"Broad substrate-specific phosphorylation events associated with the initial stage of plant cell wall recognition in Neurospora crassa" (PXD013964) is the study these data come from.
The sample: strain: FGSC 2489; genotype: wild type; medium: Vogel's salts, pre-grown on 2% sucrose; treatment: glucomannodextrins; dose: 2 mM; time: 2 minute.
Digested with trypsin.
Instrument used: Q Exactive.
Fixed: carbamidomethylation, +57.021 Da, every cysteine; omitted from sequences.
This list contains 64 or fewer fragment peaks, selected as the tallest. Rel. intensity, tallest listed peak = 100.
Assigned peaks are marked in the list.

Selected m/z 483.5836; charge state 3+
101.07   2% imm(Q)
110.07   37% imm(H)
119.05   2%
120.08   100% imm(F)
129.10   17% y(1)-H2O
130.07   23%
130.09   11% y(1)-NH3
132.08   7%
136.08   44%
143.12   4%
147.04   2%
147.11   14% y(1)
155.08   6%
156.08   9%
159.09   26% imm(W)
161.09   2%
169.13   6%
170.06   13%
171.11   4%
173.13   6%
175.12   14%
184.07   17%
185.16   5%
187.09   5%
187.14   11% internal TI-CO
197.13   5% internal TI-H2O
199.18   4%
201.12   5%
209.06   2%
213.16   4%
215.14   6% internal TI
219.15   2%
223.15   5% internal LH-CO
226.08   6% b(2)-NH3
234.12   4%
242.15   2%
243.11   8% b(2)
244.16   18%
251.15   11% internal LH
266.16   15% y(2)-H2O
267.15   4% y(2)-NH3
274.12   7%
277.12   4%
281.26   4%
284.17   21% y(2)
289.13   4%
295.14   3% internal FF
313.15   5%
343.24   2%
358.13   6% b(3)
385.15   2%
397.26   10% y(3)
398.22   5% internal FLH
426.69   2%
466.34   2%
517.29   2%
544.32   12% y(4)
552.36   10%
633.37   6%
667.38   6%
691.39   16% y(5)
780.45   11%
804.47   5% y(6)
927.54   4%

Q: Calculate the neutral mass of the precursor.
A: 1447.729 Da, calculated as (m/z − 1.00728) × 3.

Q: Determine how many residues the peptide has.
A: The peptide is 11 residues long.

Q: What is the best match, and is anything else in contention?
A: NQDWTIFFLHK (prob. 99%)

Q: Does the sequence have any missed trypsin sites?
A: None were missed.

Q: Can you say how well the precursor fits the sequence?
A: Theoretical m/z = 483.5822, thus error = +2.9 ppm.

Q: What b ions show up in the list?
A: b2 and b3.